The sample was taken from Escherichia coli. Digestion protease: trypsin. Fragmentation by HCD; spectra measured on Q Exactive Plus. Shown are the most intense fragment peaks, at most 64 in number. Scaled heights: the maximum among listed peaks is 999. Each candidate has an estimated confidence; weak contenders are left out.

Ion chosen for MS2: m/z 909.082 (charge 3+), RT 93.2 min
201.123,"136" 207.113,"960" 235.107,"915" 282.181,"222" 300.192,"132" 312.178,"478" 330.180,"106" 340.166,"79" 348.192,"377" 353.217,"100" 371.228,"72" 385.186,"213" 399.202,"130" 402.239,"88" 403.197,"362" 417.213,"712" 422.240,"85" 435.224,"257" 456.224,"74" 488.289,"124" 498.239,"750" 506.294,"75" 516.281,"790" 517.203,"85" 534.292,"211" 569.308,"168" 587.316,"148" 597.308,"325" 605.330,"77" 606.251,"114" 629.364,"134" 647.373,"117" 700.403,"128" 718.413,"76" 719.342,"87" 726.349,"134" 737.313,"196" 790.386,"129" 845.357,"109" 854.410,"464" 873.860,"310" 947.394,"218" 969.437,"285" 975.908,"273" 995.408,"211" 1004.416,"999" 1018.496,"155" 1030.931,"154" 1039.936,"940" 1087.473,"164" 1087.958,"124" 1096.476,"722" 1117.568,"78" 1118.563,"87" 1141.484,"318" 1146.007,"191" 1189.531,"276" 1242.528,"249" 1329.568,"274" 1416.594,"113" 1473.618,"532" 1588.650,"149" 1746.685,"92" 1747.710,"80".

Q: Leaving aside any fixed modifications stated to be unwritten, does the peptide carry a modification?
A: The answer is no.

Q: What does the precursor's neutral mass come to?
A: 2724.224 Da, obtained as 3 × (m/z − 1.00728).

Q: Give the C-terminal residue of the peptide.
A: Arginine [R].

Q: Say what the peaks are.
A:
- 312.178: y2
- 498.239: y4
- 597.308: y5
- 726.349: y6
- 854.410: y7
- 969.437: y8
- 1141.484: y10
- 1242.528: y11
- 1329.568: y12
- 1416.594: y13
- 1473.618: y14
- 737.313: y14²⁺
- 1588.650: y15
- 845.357: y16²⁺
- 873.860: y17²⁺
- 947.394: y18²⁺
- 975.908: y19²⁺
- 1004.416: y20²⁺
- 1039.936: y21²⁺
- 1096.476: y22²⁺
- 1146.007: y23²⁺
- 1189.531: y24²⁺
- 235.107: b2
- 348.192: b3
- 435.224: b4
- 534.292: b5
- 647.373: b6
- 718.413: b7
- 995.408: y20-H2O²⁺
- 1030.931: y21-H2O²⁺
- 1087.473: y22-H2O²⁺
- 1087.958: y22-NH3²⁺
- 330.180: b3-H2O
- 417.213: b4-H2O
- 516.281: b5-H2O
- 629.364: b6-H2O
- 700.403: b7-H2O
- 207.113: a2
- 506.294: a5
- 201.123: internal IS
- 282.181: internal ISV-H2O
- 300.192: internal ISV
- 371.228: internal SVIA

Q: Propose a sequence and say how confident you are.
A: SFISVIAGGFGTDGSSTGDDQEVGEHR [very strong]

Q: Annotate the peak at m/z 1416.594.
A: m/z 1416.594 corresponds to y13, i.e. the last 13 residues (SSTGDDQEVGEHR), charge 1+.

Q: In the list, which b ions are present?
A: b2, b3, b4, b5, b6 and b7.

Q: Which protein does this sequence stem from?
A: NAD(P) transhydrogenase subunit beta (pntB, P0AB69), residues 266 to 292.

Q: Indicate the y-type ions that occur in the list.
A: y2, y4, y5, y6, y7, y8, y10, y11, y12, y13, y14, y15, y16, y17, y18, y19, y20, y21, y22, y23 and y24.